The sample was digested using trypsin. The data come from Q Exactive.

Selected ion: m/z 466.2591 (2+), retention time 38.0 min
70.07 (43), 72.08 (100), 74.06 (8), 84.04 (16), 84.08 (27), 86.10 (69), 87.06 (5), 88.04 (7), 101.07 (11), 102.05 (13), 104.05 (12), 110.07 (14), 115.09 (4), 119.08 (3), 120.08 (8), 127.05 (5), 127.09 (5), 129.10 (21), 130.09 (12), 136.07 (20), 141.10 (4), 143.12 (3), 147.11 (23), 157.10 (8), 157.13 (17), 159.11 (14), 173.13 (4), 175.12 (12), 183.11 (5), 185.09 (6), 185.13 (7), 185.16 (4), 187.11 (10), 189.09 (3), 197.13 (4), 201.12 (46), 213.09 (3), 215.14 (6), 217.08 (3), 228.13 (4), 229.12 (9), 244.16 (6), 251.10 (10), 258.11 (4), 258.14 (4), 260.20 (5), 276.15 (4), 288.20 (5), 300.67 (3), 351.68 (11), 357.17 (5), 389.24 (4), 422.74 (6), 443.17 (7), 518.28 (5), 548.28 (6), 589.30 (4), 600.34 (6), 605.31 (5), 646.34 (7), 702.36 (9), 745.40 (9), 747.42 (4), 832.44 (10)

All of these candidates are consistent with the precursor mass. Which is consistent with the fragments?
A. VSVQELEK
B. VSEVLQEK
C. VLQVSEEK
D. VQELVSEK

(A)

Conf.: high, 99%
Ions assigned:
| m/z | ion |
|---|---|
| 147.11 | y1 |
| 276.15 | y2 |
| 389.24 | y3 |
| 518.28 | y4 |
| 646.34 | y5 |
| 745.40 | y6 |
| 832.44 | y7 |
| 187.11 | b2 |
| 129.10 | y1-18 |
| 130.09 | y1-17 |
| 258.14 | y2-18 |
| 159.11 | a2 |
| 357.17 | internal VQE |
| 72.08 | imm(V) |
| 84.04 | imm(E-18) |
| 84.08 | imm(K-17) |
| 86.10 | imm(L/I) |
| 101.07 | imm(Q) |
| 102.05 | imm(E) |